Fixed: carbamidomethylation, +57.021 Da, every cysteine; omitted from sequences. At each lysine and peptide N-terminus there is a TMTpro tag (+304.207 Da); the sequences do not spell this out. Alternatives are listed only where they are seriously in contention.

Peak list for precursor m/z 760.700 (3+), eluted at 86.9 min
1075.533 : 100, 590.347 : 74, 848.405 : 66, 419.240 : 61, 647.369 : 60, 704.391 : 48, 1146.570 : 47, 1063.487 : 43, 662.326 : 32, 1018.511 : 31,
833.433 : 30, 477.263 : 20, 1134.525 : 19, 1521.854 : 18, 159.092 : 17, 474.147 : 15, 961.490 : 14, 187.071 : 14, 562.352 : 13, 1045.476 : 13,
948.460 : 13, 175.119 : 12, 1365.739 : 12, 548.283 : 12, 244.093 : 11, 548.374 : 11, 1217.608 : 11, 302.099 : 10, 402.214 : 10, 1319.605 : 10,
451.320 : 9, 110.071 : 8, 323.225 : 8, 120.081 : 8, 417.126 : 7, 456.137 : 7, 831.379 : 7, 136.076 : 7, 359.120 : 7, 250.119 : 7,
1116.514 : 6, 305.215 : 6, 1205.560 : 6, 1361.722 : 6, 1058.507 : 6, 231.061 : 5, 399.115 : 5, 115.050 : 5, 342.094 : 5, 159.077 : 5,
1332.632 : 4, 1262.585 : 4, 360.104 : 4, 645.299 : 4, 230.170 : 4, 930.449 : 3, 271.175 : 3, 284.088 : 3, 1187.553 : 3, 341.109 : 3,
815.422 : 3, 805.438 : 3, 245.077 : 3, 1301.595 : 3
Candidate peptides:
#1 N(deam)GLGGEDDAAGGLWNEPFR: 98%
PTMs: deamidation on N1; Monoisotopic mass: 2279.0779 Da; Cleavages seen: 16 of 18; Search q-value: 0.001
Explained peaks:
m/z 115.050: internal GG
m/z 120.081: immonium F
m/z 159.077: internal GE-CO
m/z 159.092: immonium W
m/z 175.119: y1
m/z 187.071: internal GE
m/z 231.061: internal DD
m/z 244.093: internal NE
m/z 245.077: internal ED
m/z 284.088: internal GED-H2O
m/z 302.099: internal GED
m/z 305.215: tag ion
m/z 342.094: internal EDD-H2O
m/z 359.120: internal GGED
m/z 360.104: internal EDD
m/z 402.214: y3-NH3
m/z 417.126: internal GEDD
m/z 419.240: y3
m/z 477.263: b2
m/z 548.283: y4
m/z 562.352: a3
m/z 590.347: b3
m/z 645.299: y5-NH3
m/z 647.369: b4
m/z 662.326: y5
m/z 704.391: b5
m/z 805.438: a6
m/z 815.422: b6-H2O
m/z 831.379: y6-NH3
m/z 833.433: b6
m/z 848.405: y6
m/z 930.449: b7-H2O
m/z 948.460: b7
m/z 961.490: y7
m/z 1018.511: y8
m/z 1045.476: b8-H2O
m/z 1058.507: y9-NH3
m/z 1063.487: b8
m/z 1075.533: y9
m/z 1116.514: b9-H2O
m/z 1134.525: b9
m/z 1146.570: y10
m/z 1187.553: b10-H2O
m/z 1205.560: b10
m/z 1217.608: y11
m/z 1262.585: b11
m/z 1301.595: b12-H2O
m/z 1319.605: b12
m/z 1332.632: y12

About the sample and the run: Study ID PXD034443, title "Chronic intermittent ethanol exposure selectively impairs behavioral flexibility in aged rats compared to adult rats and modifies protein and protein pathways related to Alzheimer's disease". This one is from Rattus norvegicus. Conditions of this sample: material: hippocampus; time: young adult (8 weeks old at start); tmt mix: ethanol gavage and water gavage rats; fraction: 12. Protein cleavage by trypsin. The instrument was Q Exactive HF.